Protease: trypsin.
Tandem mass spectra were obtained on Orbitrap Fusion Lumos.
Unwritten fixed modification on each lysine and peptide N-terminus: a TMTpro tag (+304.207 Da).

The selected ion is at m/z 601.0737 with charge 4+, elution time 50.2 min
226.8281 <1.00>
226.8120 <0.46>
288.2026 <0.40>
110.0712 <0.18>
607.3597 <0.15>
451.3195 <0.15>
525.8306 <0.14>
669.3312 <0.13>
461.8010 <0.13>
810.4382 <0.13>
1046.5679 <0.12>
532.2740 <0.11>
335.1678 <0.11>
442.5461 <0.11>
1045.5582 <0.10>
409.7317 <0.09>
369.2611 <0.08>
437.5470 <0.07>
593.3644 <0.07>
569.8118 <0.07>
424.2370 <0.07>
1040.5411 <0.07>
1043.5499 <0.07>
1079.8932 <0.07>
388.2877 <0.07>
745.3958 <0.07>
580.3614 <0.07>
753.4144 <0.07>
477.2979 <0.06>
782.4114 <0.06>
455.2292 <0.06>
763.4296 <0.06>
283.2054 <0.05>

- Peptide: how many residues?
  Number of residues: 14.

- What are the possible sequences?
  KGQQYYENLHEDIR 99%

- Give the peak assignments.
  110.0712,Imm-H
288.2026,y2
335.1678,y5²⁺
369.2611,b1²⁺
461.8010,b3²⁺
525.8306,b4²⁺
532.2740,y4
607.3597,b5²⁺
669.3312,y5
753.4144,b7²⁺
782.4114,y6
810.4382,b8²⁺

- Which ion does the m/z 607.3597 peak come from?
  The annotation at m/z 607.3597 is b5²⁺, which stands for the first 5 residues (KGQQY), charge 2+.

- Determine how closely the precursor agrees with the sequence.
  Calculated m/z 601.0744 implies an error of -1.1 ppm.

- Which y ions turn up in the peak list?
  y2, y4, y5 and y6.

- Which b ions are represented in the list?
  b1, b3, b4, b5, b7 and b8.